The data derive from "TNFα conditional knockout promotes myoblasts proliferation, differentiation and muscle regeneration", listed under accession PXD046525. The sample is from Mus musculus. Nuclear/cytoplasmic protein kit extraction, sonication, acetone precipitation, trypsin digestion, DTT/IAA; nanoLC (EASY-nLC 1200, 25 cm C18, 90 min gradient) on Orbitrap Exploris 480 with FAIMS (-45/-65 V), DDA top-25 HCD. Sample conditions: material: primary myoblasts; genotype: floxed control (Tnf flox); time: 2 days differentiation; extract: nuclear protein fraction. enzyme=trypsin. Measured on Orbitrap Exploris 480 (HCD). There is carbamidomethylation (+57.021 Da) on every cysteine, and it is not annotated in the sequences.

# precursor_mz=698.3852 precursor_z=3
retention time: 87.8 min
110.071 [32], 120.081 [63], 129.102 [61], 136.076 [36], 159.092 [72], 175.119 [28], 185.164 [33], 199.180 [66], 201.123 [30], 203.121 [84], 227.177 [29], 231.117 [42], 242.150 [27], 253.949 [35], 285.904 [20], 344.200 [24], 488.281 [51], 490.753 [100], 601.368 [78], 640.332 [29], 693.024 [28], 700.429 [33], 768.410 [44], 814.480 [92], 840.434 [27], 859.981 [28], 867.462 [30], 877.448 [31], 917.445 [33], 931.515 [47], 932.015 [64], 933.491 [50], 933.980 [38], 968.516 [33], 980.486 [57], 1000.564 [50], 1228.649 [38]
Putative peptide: KCNLHLVDIWNVIEALR
Reliability: almost certain
Alternative assignments: none
Mods: only the fixed ones
Mass error: +4.1 ppm
Explained intensity: 40%
Bond coverage: 8 of 16
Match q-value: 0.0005
Source protein: Dystrobrevin alpha (Dtna, Q9D2N4)
Position in protein: 47-63
Residues the ladder does not order: K1-V7, E14-L16
Peak assignments:
- 110.071: imm. H
- 159.092: imm. W
- 175.119: y1
- 488.281: y4
- 490.753: b8^2
- 601.368: y5
- 640.332: b10^2
- 700.429: y6
- 814.480: y7
- 980.486: b8
- 1000.564: y8
- 1228.649: y10